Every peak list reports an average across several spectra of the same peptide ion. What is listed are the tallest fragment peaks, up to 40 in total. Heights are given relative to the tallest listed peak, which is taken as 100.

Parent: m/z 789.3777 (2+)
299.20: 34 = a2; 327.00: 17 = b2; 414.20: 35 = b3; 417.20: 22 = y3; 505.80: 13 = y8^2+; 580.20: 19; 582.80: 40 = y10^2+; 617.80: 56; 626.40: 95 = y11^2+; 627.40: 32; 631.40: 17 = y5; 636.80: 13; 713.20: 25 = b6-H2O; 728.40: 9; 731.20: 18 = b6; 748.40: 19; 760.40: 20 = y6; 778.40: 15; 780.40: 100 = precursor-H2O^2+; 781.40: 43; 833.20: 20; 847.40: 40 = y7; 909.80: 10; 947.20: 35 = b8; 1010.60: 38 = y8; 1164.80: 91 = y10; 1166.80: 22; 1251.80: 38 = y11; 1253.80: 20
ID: YYSPGYSETLLER
Conf.: confident, 99%
Other possibilities: nothing close
Chemical formula: C72H104N16O24 | Calculated monoisotopic mass: 1576.7409 Da | Matched intensity: 71%

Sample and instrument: Species sampled: Danio rerio. The fragmentation method was CID. Fragment tolerance: 0.5 m/z.